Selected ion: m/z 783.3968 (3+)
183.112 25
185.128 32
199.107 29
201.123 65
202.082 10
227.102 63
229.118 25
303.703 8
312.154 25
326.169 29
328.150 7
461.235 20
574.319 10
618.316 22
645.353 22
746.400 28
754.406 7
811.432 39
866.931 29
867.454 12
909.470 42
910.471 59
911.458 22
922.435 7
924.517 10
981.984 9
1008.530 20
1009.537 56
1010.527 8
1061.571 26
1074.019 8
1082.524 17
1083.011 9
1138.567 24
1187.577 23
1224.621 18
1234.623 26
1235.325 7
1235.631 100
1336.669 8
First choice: AISNTEGLNSHYHIGPSYFLK (probable, 90%)
PTMs: none; Error: +3.8 ppm; Explained intensity: 19%; From protein: Endonuclease (SMU_1485c, Q8DT81); Location: 496-516; Species: Streptococcus mutans; Observed mass: 2347.169 Da; Residues the ladder does not order: A1-I2, S3-N4, T5-E6, G7-H11, P16-K21
Ion assignments:
754.406: y6
811.432: y7
924.517: y8
1061.571: y9
1224.621: y10
866.931: y15²⁺
981.984: y17²⁺
1082.524: y19²⁺
185.128: b2
1074.019: y19-NH3²⁺
Probable second peptide in the scan: EVTPEVYTAIQDAK [z=2] - b2 229.118, y4 461.235, y5 574.319, y6 645.353, y7 746.400, y9 1008.530, y11 1234.623

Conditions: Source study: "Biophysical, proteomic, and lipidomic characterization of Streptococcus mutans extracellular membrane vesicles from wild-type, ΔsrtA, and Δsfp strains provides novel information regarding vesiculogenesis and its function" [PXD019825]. Organism: Streptococcus mutans serotype C. Sample conditions: material: cytoplasmic membrane; medium: Terleckyj defined medium; genotype: srtA deletion. Protease for the digest: trypsin. Instrument for these spectra: Q Exactive HF.